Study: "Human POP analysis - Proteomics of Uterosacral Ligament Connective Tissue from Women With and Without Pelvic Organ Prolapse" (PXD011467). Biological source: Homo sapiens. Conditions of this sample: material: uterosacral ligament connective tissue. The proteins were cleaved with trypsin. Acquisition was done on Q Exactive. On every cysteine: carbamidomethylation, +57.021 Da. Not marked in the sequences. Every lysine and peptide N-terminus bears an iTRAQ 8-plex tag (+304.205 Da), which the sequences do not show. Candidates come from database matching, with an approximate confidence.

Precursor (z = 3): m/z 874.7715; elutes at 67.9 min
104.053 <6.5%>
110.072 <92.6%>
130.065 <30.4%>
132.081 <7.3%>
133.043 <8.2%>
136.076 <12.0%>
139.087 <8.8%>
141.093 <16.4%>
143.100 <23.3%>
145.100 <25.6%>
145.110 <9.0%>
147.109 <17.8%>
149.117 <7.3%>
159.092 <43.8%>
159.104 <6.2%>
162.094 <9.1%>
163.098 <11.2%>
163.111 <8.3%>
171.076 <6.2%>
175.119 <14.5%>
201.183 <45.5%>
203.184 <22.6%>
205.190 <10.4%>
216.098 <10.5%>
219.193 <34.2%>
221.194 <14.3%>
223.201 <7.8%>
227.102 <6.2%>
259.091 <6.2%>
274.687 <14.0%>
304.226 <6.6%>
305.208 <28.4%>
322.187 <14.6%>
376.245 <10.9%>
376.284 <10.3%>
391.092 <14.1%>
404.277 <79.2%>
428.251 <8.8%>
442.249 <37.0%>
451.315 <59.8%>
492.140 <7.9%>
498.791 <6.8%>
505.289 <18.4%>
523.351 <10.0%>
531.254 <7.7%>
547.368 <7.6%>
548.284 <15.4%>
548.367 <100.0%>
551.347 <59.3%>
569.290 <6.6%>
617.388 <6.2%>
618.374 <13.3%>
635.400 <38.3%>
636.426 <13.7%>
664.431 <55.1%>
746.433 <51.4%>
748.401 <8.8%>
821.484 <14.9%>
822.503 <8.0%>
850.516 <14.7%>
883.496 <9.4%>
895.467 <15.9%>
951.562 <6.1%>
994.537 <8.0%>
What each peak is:
mz,ion
451.315,y1
548.367,y2
274.687,y2^2
635.400,y3
821.484,y4
404.277,b1
551.347,b2
664.431,b3
850.516,b4
951.562,b5
617.388,y3-H2O
618.374,y3-NH3
376.284,a1
523.351,a2
636.426,a3
216.098,int(NT)
391.092,int(CDD)
492.140,int(TCDD)
133.043,imm C(cam)
159.092,imm W
305.208,intact tag
Assignment: VFIWTCDDASSNTWSPK (0.99)
Modified residues: only the fixed ones
Molecular formula: C104[13C]14H176N28[15N]2O35S
Error: -4.5 ppm
Backbone bonds with an ion: 9 of 16
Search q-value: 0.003
Source protein: Protein SEC13 homolog (SEC13, P55735)
Residues: 240-256
Precursor neutral mass: 2621.293 Da
Stretches of unproven order: C6-T13
Probably co-isolated: AELQHIATDDNLVFTVPEFR, 3+, precursor 873.80. Ions: y1 175.119, y2 322.187, b2 505.289, y4 548.284, b4 746.433, y7 895.467, y8 994.537